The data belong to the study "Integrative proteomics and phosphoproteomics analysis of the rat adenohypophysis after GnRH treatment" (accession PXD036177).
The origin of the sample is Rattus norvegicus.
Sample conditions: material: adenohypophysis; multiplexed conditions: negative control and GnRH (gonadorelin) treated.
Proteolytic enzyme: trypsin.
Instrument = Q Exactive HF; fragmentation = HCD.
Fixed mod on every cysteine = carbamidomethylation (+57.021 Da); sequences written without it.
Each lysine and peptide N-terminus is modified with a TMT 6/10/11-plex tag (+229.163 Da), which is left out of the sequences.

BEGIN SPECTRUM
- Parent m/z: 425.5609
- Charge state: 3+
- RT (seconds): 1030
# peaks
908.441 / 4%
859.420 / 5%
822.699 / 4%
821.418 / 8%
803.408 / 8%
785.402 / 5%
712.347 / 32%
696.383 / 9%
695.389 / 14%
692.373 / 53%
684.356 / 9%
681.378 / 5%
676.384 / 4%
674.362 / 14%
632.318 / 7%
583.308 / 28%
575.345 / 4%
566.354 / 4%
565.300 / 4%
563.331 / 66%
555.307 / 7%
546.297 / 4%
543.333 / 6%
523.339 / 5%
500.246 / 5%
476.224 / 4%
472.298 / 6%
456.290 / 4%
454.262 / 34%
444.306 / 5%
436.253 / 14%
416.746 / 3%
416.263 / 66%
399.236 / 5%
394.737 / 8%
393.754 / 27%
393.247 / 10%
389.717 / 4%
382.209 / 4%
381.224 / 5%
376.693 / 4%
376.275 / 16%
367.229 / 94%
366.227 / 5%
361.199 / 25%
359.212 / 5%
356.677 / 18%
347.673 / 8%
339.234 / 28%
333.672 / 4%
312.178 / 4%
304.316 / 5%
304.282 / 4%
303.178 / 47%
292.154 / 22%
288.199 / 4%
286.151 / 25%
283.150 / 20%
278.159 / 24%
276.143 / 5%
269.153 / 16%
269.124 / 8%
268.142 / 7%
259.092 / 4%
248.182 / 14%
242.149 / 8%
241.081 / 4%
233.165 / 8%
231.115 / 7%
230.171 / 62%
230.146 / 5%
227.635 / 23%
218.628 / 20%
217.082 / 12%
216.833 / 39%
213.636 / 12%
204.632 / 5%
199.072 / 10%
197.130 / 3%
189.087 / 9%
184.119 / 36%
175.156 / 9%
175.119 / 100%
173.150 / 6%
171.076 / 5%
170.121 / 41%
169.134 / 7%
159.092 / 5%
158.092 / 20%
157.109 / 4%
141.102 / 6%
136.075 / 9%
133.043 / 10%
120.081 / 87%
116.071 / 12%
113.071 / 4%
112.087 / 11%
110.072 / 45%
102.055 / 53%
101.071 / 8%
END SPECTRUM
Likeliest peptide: HSEEFLQR (near certain, 99%)
Molecular formula: C53[13C]4H88N15[15N]O17; Monoisotopic mass: 1273.6618 Da; Precursor error: -0.7 ppm; Share of listed intensity explained: 69%; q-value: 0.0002; Taxon: Rattus norvegicus; Residues whose order the peaks leave open: none
Ion assignments: 175.119: y1; 367.229: b1; 120.081: imm(F); 416.263: y3; 563.331: y4; 230.171: intact tag; 102.055: imm(E); 692.373: y5; 303.178: y2; 110.072: imm(H); 184.119: b1(2+); 454.262: b2; 712.347: b4; 339.234: a1; 583.308: b3; 286.151: y2-17; 227.635: b2(2+); 292.154: b3(2+); 218.628: b2-18(2+); 158.092: y1-17; 283.150: b3-18(2+); 356.677: b4(2+); 436.253: b2-18; 674.362: y5-18; 217.082: int SE; 112.087: imm(R-17); 199.072: int SE-18; 684.356: a4; 189.087: int SE-28; 803.408: y6-18; 242.149: int LQ; 101.071: imm(Q); 821.418: y6; 347.673: b4-18(2+); 555.307: a3; 399.236: y3-17; 859.420: b5; 908.441: y7; 259.092: int EE; 565.300: b3-18; 241.081: int EE-18; 157.109: y1-18